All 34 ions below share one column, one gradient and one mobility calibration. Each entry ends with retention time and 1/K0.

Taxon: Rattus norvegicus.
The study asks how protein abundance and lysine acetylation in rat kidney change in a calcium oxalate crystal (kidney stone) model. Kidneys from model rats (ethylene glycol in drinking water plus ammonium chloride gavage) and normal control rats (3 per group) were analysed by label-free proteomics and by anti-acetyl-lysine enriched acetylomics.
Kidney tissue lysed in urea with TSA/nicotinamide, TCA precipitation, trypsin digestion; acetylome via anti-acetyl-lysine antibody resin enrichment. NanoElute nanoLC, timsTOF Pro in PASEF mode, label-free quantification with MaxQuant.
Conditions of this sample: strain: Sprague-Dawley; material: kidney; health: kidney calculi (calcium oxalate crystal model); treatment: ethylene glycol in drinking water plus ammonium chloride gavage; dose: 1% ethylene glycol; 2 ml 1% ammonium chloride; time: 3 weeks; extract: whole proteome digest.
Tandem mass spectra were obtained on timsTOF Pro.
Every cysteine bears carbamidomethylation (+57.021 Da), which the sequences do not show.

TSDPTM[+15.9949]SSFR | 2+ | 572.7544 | 12.9 min | 0.895
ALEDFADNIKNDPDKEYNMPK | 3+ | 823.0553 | 45.9 min | 1.050
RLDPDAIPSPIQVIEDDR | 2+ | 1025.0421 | 74.7 min | 1.208
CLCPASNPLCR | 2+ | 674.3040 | 32.5 min | 0.966
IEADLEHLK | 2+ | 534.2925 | 26.5 min | 0.913
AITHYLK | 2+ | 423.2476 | 12.8 min | 0.815
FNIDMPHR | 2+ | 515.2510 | 33.1 min | 0.883
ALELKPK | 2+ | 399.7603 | 12.5 min | 0.812
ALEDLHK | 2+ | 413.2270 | 10.0 min | 0.785
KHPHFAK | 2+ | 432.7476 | 4.4 min | 0.782
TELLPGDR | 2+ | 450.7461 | 23.9 min | 0.833
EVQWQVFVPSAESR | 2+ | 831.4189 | 68.6 min | 1.087
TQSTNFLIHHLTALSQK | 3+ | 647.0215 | 51.4 min | 0.898
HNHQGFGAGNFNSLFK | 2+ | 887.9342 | 45.2 min | 1.120
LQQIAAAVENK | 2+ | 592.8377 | 25.7 min | 0.942
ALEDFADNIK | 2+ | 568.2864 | 44.4 min | 0.907
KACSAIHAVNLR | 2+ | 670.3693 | 13.9 min | 1.000
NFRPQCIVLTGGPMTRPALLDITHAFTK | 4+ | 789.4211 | 77.7 min | 1.026
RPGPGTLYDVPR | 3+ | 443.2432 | 28.2 min | 0.767
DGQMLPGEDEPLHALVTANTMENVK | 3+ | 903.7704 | 71.4 min | 1.142
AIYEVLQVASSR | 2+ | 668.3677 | 56.9 min | 1.003
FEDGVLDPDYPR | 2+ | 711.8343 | 48.2 min | 1.006
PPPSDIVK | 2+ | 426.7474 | 16.5 min | 0.823
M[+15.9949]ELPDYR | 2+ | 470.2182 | 20.8 min | 0.865
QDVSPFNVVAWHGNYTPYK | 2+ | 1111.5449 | 67.0 min | 1.275
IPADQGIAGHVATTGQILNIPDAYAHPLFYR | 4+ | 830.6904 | 77.3 min | 1.094
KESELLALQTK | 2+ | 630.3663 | 31.2 min | 0.970
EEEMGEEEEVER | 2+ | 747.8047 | 15.6 min | 1.001
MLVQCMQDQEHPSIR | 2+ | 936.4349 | 32.9 min | 1.162
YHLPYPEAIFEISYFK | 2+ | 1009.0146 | 79.8 min | 1.250
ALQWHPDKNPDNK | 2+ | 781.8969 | 14.1 min | 1.078
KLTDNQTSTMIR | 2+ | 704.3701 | 16.2 min | 1.002
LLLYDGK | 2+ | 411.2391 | 36.1 min | 0.787
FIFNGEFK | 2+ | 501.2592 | 61.0 min | 0.841